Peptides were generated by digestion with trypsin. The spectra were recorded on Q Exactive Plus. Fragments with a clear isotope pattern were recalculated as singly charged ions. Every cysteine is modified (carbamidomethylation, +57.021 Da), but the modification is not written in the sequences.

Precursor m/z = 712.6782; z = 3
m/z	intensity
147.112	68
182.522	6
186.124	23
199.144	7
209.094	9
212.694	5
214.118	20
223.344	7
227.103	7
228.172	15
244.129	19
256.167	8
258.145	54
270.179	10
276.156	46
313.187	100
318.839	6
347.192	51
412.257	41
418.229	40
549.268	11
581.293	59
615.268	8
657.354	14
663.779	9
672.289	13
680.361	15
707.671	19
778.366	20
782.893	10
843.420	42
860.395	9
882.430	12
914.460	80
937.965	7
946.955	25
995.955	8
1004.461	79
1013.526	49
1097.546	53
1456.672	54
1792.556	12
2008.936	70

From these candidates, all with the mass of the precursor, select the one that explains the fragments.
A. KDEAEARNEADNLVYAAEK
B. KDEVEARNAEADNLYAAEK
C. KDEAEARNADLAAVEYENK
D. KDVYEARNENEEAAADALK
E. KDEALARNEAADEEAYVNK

Answer: A (KDEAEARNEADNLVYAAEK). A count of matched b and y ions gives 14 for A, 10 for B, 5 for C, 4 for D and 5 for E.

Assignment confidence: 0.99
Peak identities:
147.112: y1+ +K
276.156: y2+ +E
347.192: y3+ +A
418.229: y4+ +A
581.293: y5+ +Y
680.361: y6+ +V
882.430: y16++
946.955: y17++ +E
1004.461: y18++ +D
244.129: b2+ +KD
615.268: b11++
672.289: b12++ +N
1456.672: b13+ +L
778.366: b14++ +V
258.145: y2-H2O+
995.955: y18-NH3++
227.103: b2-NH3+
663.779: b12-NH3++